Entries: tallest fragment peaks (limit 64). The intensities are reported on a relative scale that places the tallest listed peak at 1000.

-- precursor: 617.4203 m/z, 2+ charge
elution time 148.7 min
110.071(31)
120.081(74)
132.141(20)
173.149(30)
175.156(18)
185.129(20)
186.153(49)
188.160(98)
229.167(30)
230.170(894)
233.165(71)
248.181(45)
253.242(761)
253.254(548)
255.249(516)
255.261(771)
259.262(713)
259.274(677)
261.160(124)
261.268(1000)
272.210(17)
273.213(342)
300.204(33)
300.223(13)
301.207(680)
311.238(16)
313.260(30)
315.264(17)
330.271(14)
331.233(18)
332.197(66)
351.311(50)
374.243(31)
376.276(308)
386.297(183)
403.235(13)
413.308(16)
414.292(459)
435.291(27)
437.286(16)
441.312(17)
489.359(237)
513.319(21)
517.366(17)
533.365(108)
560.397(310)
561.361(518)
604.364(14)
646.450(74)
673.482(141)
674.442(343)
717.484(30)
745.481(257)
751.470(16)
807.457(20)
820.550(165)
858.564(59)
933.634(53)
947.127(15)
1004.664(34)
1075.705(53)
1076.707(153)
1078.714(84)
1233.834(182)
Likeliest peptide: (+229.16)-AIFLALK(+229.16) - 99%
Modified residues: a TMT 6/10/11-plex tag on the N-terminus and a TMT 6/10/11-plex tag on K7 | Formula: C55[13C]8H106N10[15N]2O12 | Theoretical neutral mass: 1232.8262 Da | Mass error: -0.1 ppm | Matched intensity: 47% | Cleavages seen: 6 of 6 | Source protein: UDP-glucose:glycoprotein glucosyltransferase (MGAL_10B055210, A0A8B6CDP2) | Residues: 785-791 | Measured neutral mass: 1232.826 Da
Peak annotations:
ion	m/z
cleaved tag	230.170
b1	301.207
b3	561.361
b2	414.292
b4	674.442
a1	273.213
y3	560.397
y1	376.276
b5	745.481
y2	489.359
a2	386.297
precursor	1233.834
y5	820.550
y4	673.482
a3	533.365
imm(F)	120.081
a4	646.450
int FLA	332.197
b6	858.564
y6	933.634
int IFL	374.243
a5	717.484

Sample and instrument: The sample originates from Mytilus galloprovincialis. Sample conditions: material: oocytes; multiplexed conditions: seawater control, DMSO 1.5 M, ethylene glycol 1.5 M, each cryoprotectant with flash freezing or monitored slow freezing; fraction: 8. Digested with trypsin. MS used: LTQ Orbitrap Elite.